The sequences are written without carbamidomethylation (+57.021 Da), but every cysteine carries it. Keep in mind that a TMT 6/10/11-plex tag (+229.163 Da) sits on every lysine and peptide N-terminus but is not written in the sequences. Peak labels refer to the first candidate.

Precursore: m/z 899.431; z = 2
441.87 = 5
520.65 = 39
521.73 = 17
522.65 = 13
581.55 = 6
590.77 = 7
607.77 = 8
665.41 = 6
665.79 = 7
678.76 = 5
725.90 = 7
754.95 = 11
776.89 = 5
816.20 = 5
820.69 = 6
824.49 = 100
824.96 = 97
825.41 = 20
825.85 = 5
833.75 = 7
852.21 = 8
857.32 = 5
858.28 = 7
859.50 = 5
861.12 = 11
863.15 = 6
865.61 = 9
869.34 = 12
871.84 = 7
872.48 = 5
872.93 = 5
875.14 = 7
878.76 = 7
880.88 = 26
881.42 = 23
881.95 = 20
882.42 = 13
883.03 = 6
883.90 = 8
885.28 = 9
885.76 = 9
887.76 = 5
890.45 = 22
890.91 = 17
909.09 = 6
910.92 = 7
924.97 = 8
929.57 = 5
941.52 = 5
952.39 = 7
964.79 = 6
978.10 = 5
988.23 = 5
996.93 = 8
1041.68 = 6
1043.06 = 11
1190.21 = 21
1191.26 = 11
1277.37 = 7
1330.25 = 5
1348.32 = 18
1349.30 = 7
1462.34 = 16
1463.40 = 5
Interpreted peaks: y(5) = 607.77, y(6) +F = 754.95, y(7) +E = 883.90, b(2) +VI = 441.87, b(7) = 1043.06, b(8) +F = 1190.21, b(9) +S = 1277.37, b(10) +A = 1348.32, b(11) +N = 1462.34, b(10)-H2O = 1330.25, prec-NH3^2+ = 890.91, b(8) M+1 = 1191.26, b(10) M+1 = 1349.30, b(11) M+1 = 1463.40
Leading candidate: VIDLDEEFSANWM
Reliability: 60%
Other contenders: nothing close
Precursor neutral mass: 1796.847 Da

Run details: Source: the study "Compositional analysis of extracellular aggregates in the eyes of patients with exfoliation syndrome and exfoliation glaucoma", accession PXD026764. In terms of species, the sample is from Homo sapiens. Sample details: material: lens capsule; fraction: 21% acetonitrile elution step. For digestion, trypsin was used. These are CID spectra acquired on Orbitrap Fusion. Low-resolution MS/MS; allow 0.5 m/z on fragment masses.